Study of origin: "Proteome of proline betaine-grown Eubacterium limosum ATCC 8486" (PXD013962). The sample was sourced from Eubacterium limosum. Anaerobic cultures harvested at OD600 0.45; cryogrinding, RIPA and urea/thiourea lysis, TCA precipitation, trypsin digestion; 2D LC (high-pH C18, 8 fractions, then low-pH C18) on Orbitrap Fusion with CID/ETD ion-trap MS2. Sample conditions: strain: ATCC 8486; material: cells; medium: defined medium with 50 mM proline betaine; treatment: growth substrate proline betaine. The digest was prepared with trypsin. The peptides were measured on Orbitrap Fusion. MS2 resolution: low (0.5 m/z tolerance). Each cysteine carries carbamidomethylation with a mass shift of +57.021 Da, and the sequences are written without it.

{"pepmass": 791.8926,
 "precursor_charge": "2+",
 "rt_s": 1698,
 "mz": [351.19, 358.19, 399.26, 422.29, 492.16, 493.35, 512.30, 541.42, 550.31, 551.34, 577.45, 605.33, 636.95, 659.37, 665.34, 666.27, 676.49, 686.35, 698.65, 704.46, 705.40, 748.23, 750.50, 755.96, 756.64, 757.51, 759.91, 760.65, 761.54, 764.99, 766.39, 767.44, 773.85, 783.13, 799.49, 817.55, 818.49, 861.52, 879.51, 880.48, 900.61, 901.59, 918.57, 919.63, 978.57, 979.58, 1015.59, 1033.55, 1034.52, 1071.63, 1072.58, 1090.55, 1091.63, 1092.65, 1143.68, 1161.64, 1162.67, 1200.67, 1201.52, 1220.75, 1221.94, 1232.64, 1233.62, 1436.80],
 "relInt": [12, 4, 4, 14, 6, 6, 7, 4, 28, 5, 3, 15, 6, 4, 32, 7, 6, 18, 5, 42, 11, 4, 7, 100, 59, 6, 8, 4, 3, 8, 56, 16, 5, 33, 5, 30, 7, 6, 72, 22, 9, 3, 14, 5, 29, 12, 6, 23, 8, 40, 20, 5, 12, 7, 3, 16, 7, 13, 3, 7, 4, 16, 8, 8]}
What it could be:
- AYGAELVLTDGAAGM(ox)K | 0.99
Theoretical neutral mass: 1581.7709 Da
Precursor error: -0.1 ppm
Explained intensity: 74%
Backbone bonds with an ion: 12 of 15
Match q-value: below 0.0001
Observed mass: 1581.771 Da
Stretches of unproven order: Y2-A4, G14-M15
Peak identities: y3 351.19; y4 422.29; b5 492.16; y5 493.35; y6 550.31; y6+i 551.34; a6 577.45; b6 605.33; y7 665.34; y7+i 666.27; a7 676.49; b7-H2O 686.35; b7 704.46; b7+i 705.40; y15²⁺ 756.64; y8 766.39; y8+i 767.44; prec-H2O²⁺ 783.13; b8-H2O 799.49; b8 817.55; b8+i 818.49; y9-H2O 861.52; y9 879.51; y9+i 880.48; b9-H2O 900.61; b9-H2O+i 901.59; b9 918.57; b9+i 919.63; y10 978.57; y10+i 979.58; b10-H2O 1015.59; b10 1033.55; b10+i 1034.52; b11 1090.55; y11 1091.63; y11+i 1092.65; b12-H2O 1143.68; b12 1161.64; b12+i 1162.67; y12 1220.75; y12+i 1221.94; b13 1232.64; b13+i 1233.62; b15 1436.80